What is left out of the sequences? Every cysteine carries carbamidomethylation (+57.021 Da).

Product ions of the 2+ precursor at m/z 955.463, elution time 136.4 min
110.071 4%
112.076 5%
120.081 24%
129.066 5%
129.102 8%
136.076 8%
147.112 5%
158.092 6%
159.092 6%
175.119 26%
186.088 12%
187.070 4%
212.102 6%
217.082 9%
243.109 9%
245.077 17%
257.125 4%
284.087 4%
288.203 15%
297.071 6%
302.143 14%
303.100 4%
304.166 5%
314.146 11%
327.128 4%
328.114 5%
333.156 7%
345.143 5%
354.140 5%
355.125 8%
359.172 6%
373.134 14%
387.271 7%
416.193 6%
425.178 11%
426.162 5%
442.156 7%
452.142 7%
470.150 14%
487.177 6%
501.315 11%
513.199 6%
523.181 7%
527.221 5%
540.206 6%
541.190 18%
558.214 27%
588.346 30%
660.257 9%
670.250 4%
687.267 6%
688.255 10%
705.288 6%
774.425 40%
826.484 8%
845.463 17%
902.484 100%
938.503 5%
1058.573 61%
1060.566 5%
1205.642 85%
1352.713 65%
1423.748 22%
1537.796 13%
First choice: DEGANAFFK[+27.9949]GAWSNVLR (fairly high, 90%)
Formula: C86H124N24O26
Theoretical neutral mass: 1908.9119 Da
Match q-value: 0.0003
Observed mass: 1908.911 Da
Order not fixed by the main ion series: D1-E2, G3-A4
Peak identities:
110.071 4% (?)
112.076 5% (?)
120.081 24% (immonium F)
129.066 5% (internal GA)
129.102 8% (?)
136.076 8% (?)
147.112 5% (?)
158.092 6% (y(1)-NH3)
159.092 6% (immonium W)
175.119 26% (y(1))
186.088 12% (internal AN)
187.070 4% (internal EG)
212.102 6% (?)
217.082 9% (a(2))
243.109 9% (internal GAN)
245.077 17% (b(2))
257.125 4% (internal ANA)
284.087 4% (b(3)-H2O)
288.203 15% (y(2))
297.071 6% (?)
302.143 14% (?)
303.100 4% (?)
304.166 5% (internal FK[+27.9949])
314.146 11% (internal GANA)
327.128 4% (?)
328.114 5% (?)
333.156 7% (internal NAF)
345.143 5% (a(4))
354.140 5% (?)
355.125 8% (b(4)-H2O)
359.172 6% (?)
373.134 14% (b(4))
387.271 7% (y(3))
416.193 6% (?)
425.178 11% (?)
426.162 5% (?)
442.156 7% (?)
452.142 7% (?)
470.150 14% (b(5)-NH3)
487.177 6% (b(5))
501.315 11% (y(4))
513.199 6% (?)
523.181 7% (?)
527.221 5% (?)
540.206 6% (b(6)-H2O)
541.190 18% (b(6)-NH3)
558.214 27% (b(6))
588.346 30% (y(5))
660.257 9% (?)
670.250 4% (?)
687.267 6% (b(7)-H2O)
688.255 10% (b(7)-NH3)
705.288 6% (b(7))
774.425 40% (y(6))
826.484 8% (?)
845.463 17% (y(7))
902.484 100% (y(8))
938.503 5% (?)
1058.573 61% (y(9))
1060.566 5% (?)
1205.642 85% (y(10))
1352.713 65% (y(11))
1423.748 22% (y(12))
1537.796 13% (y(13))

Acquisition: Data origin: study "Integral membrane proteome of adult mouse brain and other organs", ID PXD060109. The material is from Mus musculus. Sample conditions: genotype: wild type; material: skeletal muscle; extract: integral membrane fraction (carbonate-extracted); time: adult. enzyme=trypsin.